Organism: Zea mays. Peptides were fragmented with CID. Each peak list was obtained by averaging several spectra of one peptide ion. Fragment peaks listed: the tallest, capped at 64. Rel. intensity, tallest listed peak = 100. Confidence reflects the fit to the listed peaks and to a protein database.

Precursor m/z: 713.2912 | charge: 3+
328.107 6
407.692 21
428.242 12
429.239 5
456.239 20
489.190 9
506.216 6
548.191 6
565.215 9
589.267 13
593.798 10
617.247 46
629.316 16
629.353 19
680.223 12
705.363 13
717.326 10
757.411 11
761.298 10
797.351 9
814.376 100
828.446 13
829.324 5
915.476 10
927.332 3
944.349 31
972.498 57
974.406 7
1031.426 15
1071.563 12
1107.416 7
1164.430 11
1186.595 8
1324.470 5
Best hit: PFDEQPDDYGC[Carbamidomethyl]PQC[Carbamidomethyl]NAPK 99%
Mods: carbamidomethylation on C11 and carbamidomethylation on C14
Chemical formula: C90H128N24O33S2
Calculated monoisotopic mass: 2136.8517 Da
Matched intensity: 58%
Bond coverage: 10 of 17
Order not fixed by the main ion series: P1-E4, P6-D7, N15-K18
What each peak is: 429.239 -> y4+, 589.267 -> y5+, 717.326 -> y6+, 814.376 -> y7+, 407.692 -> y7++, 974.406 -> y8+, 1031.426 -> y9+, 761.298 -> y13++, 489.190 -> b4+, 617.247 -> b5+, 829.324 -> b7+, 944.349 -> b8+, 1107.416 -> b9+, 1164.430 -> b10+, 1324.470 -> b11+, 797.351 -> y7-NH3+, 328.107 -> internal PDD, 548.191 -> internal PDDYG